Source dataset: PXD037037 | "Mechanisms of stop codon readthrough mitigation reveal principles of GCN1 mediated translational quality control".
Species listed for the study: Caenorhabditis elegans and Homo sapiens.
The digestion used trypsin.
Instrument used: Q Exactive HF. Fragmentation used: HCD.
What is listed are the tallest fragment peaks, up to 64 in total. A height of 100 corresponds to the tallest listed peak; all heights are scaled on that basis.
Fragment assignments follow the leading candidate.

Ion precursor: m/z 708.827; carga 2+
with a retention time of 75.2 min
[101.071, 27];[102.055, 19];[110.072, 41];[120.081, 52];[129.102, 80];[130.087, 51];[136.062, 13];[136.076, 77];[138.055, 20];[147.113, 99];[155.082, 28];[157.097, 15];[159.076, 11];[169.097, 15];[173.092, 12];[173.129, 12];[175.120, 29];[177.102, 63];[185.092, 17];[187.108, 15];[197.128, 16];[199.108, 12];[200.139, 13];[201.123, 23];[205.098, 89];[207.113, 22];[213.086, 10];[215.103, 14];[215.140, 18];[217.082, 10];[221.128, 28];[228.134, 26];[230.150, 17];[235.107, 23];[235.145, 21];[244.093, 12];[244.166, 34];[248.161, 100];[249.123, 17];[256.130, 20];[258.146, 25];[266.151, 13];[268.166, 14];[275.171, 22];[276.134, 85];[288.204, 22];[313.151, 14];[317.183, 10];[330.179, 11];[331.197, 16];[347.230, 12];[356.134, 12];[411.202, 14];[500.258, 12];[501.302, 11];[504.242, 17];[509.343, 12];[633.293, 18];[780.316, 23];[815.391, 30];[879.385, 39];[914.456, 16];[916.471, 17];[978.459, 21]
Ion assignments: 101.071 = imm. Q, 102.055 = imm. E, 120.081 = imm. F, 129.102 = y1-H2O, 130.087 = y1-NH3, 136.076 = imm. Y, 147.113 = y1, 177.102 = a2, 205.098 = b2, 258.146 = y2-NH3, 275.171 = y2, 276.134 = b3, 504.242 = y4, 780.316 = y6, 815.391 = y7-CH4SO, 879.385 = y7, 914.456 = y8-CH4SO, 978.459 = y8
Peptide: GFAYVVM[Oxidation]ENDQK
Certainty: 99%
Runners-up: none in contention
Modifications: oxidation on M7
Molecular formula: C62H93N15O21S
Calculated monoisotopic mass: 1415.6391 Da
Share of listed intensity explained: 49%
Bond coverage: 8 of 11
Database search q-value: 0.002
From protein: Spliceosome associated factor 3, U4/U6 recycling protein (sart-3, Q17430)
Taxon: Caenorhabditis elegans
Measured neutral mass: 1415.639 Da
Residues the ladder does not order: G1-F2, M7-E8, N9-D10